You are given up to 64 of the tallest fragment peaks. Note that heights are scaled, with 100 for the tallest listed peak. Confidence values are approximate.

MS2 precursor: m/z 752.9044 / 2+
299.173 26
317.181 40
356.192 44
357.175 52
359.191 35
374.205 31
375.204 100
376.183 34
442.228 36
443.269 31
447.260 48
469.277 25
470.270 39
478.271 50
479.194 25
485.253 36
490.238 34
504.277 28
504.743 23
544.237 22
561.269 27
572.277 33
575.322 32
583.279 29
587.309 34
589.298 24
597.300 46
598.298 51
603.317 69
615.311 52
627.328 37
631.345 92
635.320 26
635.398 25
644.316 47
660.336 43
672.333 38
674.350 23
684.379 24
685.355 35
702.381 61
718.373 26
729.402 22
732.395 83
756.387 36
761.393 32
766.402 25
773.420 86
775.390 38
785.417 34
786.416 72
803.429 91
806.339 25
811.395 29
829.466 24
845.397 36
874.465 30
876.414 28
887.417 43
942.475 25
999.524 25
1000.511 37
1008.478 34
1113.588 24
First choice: LNFIDVATGSLGQGI (confidence 0.50) / LNFIDVATGSLGQGL (confidence 0.50)
Matched peaks for the first candidate: 317.181 [y3], 374.205 [y4], 631.345 [y7], 732.395 [y8], 803.429 [y9], 375.204 [b3], 603.317 [b5], 702.381 [b6], 773.420 [b7], 874.465 [b8], 299.173 [y3-H2O], 356.192 [y4-H2O], 357.175 [y4-NH3], 785.417 [y9-H2O], 999.524 [y11-H2O], 470.270 [b4-H2O], 684.379 [b6-H2O], 685.355 [b6-NH3], 756.387 [b7-NH3], 1000.511 [b10-H2O], 1113.588 [b11-H2O], 575.322 [a5]

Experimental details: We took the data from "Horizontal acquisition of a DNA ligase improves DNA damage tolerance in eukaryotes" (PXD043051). Taxonomy: Adineta vaga. Sample details: material: whole animal soluble protein extract. The enzyme used for digestion was trypsin. Which instrument? timsTOF Pro.